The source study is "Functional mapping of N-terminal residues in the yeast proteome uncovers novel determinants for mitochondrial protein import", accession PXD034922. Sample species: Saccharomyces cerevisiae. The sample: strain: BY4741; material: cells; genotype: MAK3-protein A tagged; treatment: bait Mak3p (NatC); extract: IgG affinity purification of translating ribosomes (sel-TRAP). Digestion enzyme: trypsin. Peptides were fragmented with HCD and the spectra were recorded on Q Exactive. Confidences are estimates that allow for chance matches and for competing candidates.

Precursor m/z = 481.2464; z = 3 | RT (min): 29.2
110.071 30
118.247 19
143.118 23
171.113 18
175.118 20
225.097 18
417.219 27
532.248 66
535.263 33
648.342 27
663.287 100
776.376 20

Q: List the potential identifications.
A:
- HSVAASLLMDNQR [99%]

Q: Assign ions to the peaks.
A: y5 (663.287); y4 (532.248); b6-H2O (535.263); Imm-H (110.071); b7-H2O (648.342); y3 (417.219); internal VA-CO (143.118); y6 (776.376); y1 (175.118); b2 (225.097); internal VA (171.113)

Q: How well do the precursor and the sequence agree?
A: The theoretical value, m/z 481.2454, yields a relative error of +2.1 ppm.